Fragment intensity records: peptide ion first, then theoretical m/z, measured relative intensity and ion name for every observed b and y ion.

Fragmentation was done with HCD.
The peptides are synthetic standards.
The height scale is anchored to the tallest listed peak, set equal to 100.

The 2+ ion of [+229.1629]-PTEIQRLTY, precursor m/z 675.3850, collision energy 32
182.081 15 y1
283.129 30 y2
428.271 14 b2
477.782 100 b6^2
534.324 24 b7^2
552.314 11 y4
557.313 86 b3
584.848 61 b8^2
670.397 99 b4
680.373 13 y5
793.457 61 y6
798.456 37 b5
922.499 20 y7
1023.547 32 y8

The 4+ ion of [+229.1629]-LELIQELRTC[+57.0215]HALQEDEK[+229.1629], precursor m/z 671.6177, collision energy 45
253.163 6 y2^2
343.254 45 b1
376.276 100 y1
472.297 83 b2
505.318 53 y2
585.381 90 b3
612.879 13 b8^2
620.345 42 y3
663.403 18 b9^2
698.465 35 b4
743.418 95 b10^2
749.388 33 y4
811.948 25 b11^2
826.524 18 b5
847.466 9 b12^2
877.446 16 y5
955.566 24 b6
990.531 5 y6
1032.559 4 b15^2
1068.650 7 b7

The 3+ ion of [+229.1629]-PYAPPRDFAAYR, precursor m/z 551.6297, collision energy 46
175.119 100 y1
327.223 4 b1
338.182 10 y2
409.219 12 y3
456.269 2 b6^2
480.257 16 y4
490.286 91 b2
498.257 4 y8^2
513.782 20 b7^2
546.783 12 y9^2
561.323 94 b3
582.301 3 y10^2
587.316 9 b8^2
622.835 10 b9^2
627.325 61 y5
658.353 8 b10^2
663.833 3 y11^2
742.352 25 y6
1092.558 3 y9

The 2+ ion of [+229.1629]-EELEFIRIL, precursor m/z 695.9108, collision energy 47
132.102 3 y1
245.186 6 y2
331.223 27 y5^2
359.213 35 b1
401.287 12 y3
488.255 67 b2
514.371 5 y4
573.821 4 b7^2
601.339 45 b3
661.440 12 y5
730.382 100 b4
790.482 6 y6
877.450 28 b5
903.566 6 y7
990.535 6 b6
1032.609 5 y8

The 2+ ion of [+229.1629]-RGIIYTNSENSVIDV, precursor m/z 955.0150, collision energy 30
233.113 6 y2
346.197 5 y3
386.271 4 b1
524.311 5 b7^2
556.377 4 b3
632.348 18 b9^2
669.461 14 b4
689.370 45 b10^2
732.886 99 b11^2
782.420 86 b12^2
832.524 8 b5
838.962 53 b13^2
896.476 100 b14^2
1263.689 8 b9
1464.764 5 b11
1563.833 7 b12

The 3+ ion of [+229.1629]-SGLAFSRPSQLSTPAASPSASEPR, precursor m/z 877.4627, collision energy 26
175.119 10 y1
272.172 100 y2
317.202 6 b1
474.777 23 b7^2
487.308 7 b3
535.267 11 y11^2
558.345 5 b4
566.819 2 b9^2
585.791 3 y12^2
630.849 7 b10^2
687.391 8 b11^2
705.413 3 b5
730.907 13 b12^2
743.368 12 y7
781.430 44 b13^2
792.445 3 b6
830.400 10 y8
865.475 20 b15^2
900.994 16 b16^2
944.510 28 b17^2
963.487 5 y19^2
972.474 5 y10
1037.022 12 y20^2
1069.527 37 y11
1072.071 8 b20^2
1072.540 16 y21^2
1115.587 9 b21^2
1129.082 4 y22^2
1157.593 16 y23^2
1170.575 4 y12
1180.108 84 b22^2
1228.635 9 b23^2
1257.607 8 y13
1682.834 4 y17

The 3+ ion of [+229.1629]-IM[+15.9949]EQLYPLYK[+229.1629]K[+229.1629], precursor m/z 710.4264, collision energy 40
343.254 44 b1
367.270 5 y2^2
376.276 41 y1
448.802 11 y3^2
490.290 13 b2
505.344 4 y4^2
553.871 75 y5^2
619.332 12 b3
635.402 24 y6^2
691.944 5 y7^2
733.534 26 y2
747.391 28 b4
755.974 5 y8^2
820.495 5 y9^2
860.475 16 b5
896.597 31 y3
1009.681 16 y4
1023.538 9 b6
1106.734 100 y5
1233.675 1 b8
1269.797 23 y6
1382.881 5 y7
1510.940 2 y8

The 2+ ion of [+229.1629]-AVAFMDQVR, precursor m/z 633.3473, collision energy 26
175.119 33 y1
274.187 3 y2
301.207 28 b1
400.276 27 b2
402.246 100 y3
471.313 17 b3
517.273 4 y4
618.381 23 b4
648.313 4 y5
749.422 20 b5
795.382 11 y6
864.449 93 b6
866.419 26 y7
965.487 26 y8
992.507 25 b7
1091.576 17 b8

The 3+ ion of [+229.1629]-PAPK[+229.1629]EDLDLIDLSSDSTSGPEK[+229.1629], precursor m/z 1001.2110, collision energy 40
301.689 4 y3^2
376.276 49 y1
398.260 23 b2
491.310 6 b5^2
505.318 6 y2
548.824 47 b6^2
602.371 25 y3
605.366 5 b7^2
659.393 33 y4
662.879 100 b8^2
719.421 20 b9^2
746.425 24 y5
775.963 4 b10^2
833.477 44 b11^2
847.472 11 y6
890.019 2 b12^2
933.535 4 b13^2
934.504 22 y7
1049.531 8 y8
1096.640 9 b6
1136.563 10 y9
1223.595 11 y10
1324.751 8 b8
1336.679 7 y11
1451.706 3 y12
1665.946 2 b11

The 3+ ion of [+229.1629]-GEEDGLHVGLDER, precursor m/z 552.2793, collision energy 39
175.119 25 y1
287.192 3 b1
304.162 100 y2
413.214 12 y7^2
416.234 7 b2
419.188 3 y3
484.238 23 b7^2
498.267 1 y9^2
532.273 3 y4
533.772 4 b8^2
545.277 9 b3
562.283 8 b9^2
589.294 62 y5
660.304 34 b4
676.338 4 b11^2
688.362 47 y6
717.325 59 b5
825.421 12 y7
830.409 69 b6
967.468 2 b7

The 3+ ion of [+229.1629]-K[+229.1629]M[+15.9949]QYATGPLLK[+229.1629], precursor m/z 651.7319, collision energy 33
350.252 40 y4^2
376.276 100 y1
378.763 10 y5^2
431.765 20 b3^2
489.360 70 y2
513.296 60 b4^2
548.815 90 b5^2
587.428 10 b1
599.339 90 b6^2
627.849 90 b7^2
699.497 80 y4
732.918 30 b9^2
756.518 100 y5
789.460 10 b10^2
857.566 70 y6
862.522 10 b3
928.603 30 y7

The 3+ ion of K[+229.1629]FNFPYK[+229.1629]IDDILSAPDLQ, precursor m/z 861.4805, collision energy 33
147.076 51 y1
260.160 27 y2
472.240 72 y4
505.334 9 b2
543.277 12 y5
619.377 18 b3
692.413 11 b7^2
748.955 11 b8^2
766.445 16 b4
806.469 27 b9^2
863.498 12 b5
863.982 100 b10^2
920.524 57 b11^2
977.066 62 b12^2
1020.582 55 b13^2
1056.101 52 b14^2
1162.141 33 b16^2